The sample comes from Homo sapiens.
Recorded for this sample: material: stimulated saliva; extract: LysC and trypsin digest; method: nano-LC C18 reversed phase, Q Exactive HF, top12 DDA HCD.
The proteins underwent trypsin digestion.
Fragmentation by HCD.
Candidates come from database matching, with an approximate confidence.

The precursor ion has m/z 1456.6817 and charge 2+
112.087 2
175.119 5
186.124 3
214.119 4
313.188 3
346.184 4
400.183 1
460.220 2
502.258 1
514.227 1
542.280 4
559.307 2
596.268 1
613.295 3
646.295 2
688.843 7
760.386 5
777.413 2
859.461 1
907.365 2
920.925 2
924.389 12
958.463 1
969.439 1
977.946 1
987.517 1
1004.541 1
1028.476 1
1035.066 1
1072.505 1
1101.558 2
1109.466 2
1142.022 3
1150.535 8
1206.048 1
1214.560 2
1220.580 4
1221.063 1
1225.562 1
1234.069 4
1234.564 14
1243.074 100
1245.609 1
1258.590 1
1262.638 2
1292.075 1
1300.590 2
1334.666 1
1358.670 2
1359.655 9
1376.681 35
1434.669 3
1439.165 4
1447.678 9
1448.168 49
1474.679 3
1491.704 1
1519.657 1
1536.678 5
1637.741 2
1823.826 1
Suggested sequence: NVVDGQPFTNWYDNGSNQVAFGRGNR [99%]
Modified residues: none; Formula: C126H182N40O41; Calculated monoisotopic mass: 2911.3386 Da; Precursor mass error: +3.5 ppm; Intensity explained: 91%; Backbone bonds with an ion: 17 of 25; Precursor neutral mass: 2911.349 Da
Annotation: y22++ (1243.074), p-NH3++ (1448.168), y13 (1376.681), y22-NH3++ (1234.564), p-H2O++ (1447.678), y13-NH3 (1359.655), y20++ (1150.535), y13++ (688.843), y7-NH3 (760.386), b13 (1536.678), y1 (175.119), b2 (214.119), y22-H2O++ (1234.069), y3 (346.184), y5-NH3 (542.280), b6 (613.295), a2 (186.124), y20-NH3++ (1142.022), b3 (313.188), y14-NH3 (1474.679), y15-NH3 (1637.741), internal PFTNW (646.295), y23++ (1300.590), y13-H2O (1358.670), y16++ (920.925), internal PFTN (460.220), y12 (1262.638), y5 (559.307), y10-NH3 (1101.558), y21++ (1214.560), y7 (777.413), Imm-R-NH3 (112.087), y8-NH3 (859.461), b9 (958.463), y12-NH3 (1245.609), y23-NH3++ (1292.075), y18++ (1028.476), b13-NH3 (1519.657), b11 (1258.590), y16-NH3 (1823.826), internal VDGQ (400.183), y17++ (977.946), y9-NH3 (987.517), y21-NH3++ (1206.048), y17-NH3++ (969.439), y14 (1491.704), b10 (1072.505), y9 (1004.541), b6-NH3 (596.268)